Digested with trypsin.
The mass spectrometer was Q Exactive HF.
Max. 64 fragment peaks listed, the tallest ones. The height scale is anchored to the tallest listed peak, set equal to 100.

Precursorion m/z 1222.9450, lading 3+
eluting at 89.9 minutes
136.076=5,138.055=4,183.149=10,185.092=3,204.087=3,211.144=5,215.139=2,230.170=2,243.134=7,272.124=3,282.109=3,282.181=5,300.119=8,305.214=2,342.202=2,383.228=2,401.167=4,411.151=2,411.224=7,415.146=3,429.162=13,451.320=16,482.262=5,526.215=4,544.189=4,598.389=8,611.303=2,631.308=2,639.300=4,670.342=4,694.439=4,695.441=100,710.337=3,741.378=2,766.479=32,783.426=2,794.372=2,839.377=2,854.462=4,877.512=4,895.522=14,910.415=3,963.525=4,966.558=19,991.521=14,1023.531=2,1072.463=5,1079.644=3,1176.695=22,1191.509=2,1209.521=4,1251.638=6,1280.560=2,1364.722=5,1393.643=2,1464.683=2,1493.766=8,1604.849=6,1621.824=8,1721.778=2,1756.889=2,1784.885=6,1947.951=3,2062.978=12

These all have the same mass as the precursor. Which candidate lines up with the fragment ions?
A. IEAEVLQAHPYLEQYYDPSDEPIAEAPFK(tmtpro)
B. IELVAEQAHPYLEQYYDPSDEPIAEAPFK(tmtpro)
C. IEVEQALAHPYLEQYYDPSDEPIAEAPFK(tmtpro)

C, that is, IEVEQALAHPYLEQYYDPSDEPIAEAPFK(tmtpro).

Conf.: 99%
Identified fragments: {"y1": 451.320, "y2": 598.389, "y3": 695.441, "y4": 766.479, "y5": 895.522, "y6": 966.558, "y7": 1079.644, "y8": 1176.695, "y12": 1604.849, "b2": 243.134, "b3": 342.202, "b6": 670.342, "b7": 783.426, "b8": 854.462, "b9": 991.521, "b11": 1251.638, "b12": 1364.722, "b13": 1493.766, "b14": 1621.824, "b15": 1784.885, "b16": 1947.951, "b17": 2062.978, "y5-H2O": 877.512, "a2": 215.139, "a9": 963.525, "a15": 1756.889, "internal PI-CO": 183.149, "internal PS": 185.092, "internal PI": 211.144, "internal AEA": 272.124, "internal DPS-H2O": 282.109, "internal PIA": 282.181, "internal DPS": 300.119, "internal EPIA": 411.224, "internal DPSD": 415.146, "internal PSDE": 429.162, "internal PIAEA": 482.262, "internal PSDEP": 526.215, "internal PYLEQ": 631.308, "internal PSDEPI": 639.300, "internal PYLEQY": 794.372, "immonium Y": 136.076, "whole tag": 305.214}